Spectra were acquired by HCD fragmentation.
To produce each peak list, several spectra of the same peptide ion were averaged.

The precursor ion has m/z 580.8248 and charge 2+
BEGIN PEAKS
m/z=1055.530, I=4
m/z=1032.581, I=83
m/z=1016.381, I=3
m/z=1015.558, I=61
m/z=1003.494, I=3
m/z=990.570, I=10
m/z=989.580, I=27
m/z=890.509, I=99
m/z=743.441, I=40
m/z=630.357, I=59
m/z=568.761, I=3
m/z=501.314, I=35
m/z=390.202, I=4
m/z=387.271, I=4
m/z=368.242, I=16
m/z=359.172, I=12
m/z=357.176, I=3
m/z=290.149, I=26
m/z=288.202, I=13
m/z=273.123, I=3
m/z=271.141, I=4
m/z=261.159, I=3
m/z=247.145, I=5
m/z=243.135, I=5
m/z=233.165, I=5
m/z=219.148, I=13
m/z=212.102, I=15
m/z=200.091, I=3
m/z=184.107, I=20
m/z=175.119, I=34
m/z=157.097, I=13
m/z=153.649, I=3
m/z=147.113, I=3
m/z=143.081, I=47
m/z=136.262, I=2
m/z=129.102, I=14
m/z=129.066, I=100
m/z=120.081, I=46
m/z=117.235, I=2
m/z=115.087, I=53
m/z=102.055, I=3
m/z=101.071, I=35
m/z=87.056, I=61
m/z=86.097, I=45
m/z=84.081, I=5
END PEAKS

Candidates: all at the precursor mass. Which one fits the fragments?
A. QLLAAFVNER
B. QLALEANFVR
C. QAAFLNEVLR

Candidate C, QAAFLNEVLR.

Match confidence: 98%
Interpreted peaks: 86.10 imm(L/I), 87.06 imm(N), 101.07 a1, 102.06 imm(E), 115.09 int(AA-28), 120.08 imm(F), 143.08 int(AA), 175.12 y1, 233.17 int(FL-28), 261.16 int(FL), 271.14 b3, 288.20 y2, 290.15 int(AAF), 357.18 int(LNE), 387.27 y3, 630.36 y5, 743.44 y6, 890.51 y7, 1015.56 y9-17, 1032.58 y9